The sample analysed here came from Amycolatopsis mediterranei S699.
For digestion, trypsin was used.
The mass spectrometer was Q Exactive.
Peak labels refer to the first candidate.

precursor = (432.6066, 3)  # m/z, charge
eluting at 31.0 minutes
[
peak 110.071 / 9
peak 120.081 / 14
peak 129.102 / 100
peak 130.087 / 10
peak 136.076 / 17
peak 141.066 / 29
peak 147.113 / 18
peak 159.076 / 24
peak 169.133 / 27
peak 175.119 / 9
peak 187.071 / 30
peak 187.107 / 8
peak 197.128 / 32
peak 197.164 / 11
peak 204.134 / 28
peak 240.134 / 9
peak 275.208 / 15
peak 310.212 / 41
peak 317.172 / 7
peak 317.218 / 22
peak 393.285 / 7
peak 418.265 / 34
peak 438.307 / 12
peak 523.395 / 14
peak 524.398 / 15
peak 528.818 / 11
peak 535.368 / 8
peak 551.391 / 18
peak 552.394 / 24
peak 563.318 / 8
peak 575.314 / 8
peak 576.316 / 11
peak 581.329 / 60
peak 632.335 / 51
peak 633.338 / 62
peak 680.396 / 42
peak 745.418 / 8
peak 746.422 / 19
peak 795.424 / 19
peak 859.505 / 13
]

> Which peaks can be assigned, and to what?
129.102 (y1-H2O), 130.087 (y1-NH3), 147.113 (y1), 275.208 (y2), 438.307 (b4), 523.395 (a5), 551.391 (b5), 575.314 (y6), 632.335 (y7), 745.418 (y8)

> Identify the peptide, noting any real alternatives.
KIPVLIGGGGEKK - near certain, 99%

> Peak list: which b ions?
b4 and b5.

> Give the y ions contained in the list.
y1, y2, y6, y7 and y8.

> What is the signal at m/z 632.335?
At m/z 632.335: y7, corresponding to the last 7 residues (GGGGEKK), charge 1+.